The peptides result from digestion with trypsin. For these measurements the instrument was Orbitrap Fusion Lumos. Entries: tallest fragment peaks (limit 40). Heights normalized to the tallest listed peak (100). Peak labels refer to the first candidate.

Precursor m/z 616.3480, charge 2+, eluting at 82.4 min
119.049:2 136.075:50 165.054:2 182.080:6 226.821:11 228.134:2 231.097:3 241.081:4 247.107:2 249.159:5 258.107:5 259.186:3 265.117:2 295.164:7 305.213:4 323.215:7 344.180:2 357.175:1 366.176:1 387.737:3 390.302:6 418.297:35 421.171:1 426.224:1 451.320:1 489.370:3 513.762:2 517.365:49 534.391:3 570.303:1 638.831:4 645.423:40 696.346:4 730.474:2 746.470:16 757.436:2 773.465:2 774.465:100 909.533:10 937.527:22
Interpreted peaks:
182.080,y1 +Y
295.164,y2 +L
418.297,b1 +[TMTpro]-L
517.365,b2 +V
645.423,b3 +Q
774.465,b4 +E
937.527,b5 +Y
757.436,b4-NH3
390.302,a1
489.370,a2
746.470,a4
909.533,a5
228.134,int(VQ)
258.107,int(QE)
357.175,int(VQE)
421.171,int(QEY)
136.075,immonium Y
305.213,tag ion
Best match: [TMTpro]-LVQEYLY
Estimated probability: 99%
Alternative assignments: -
Error: -0.5 ppm; Backbone bonds with an ion: 6 of 6; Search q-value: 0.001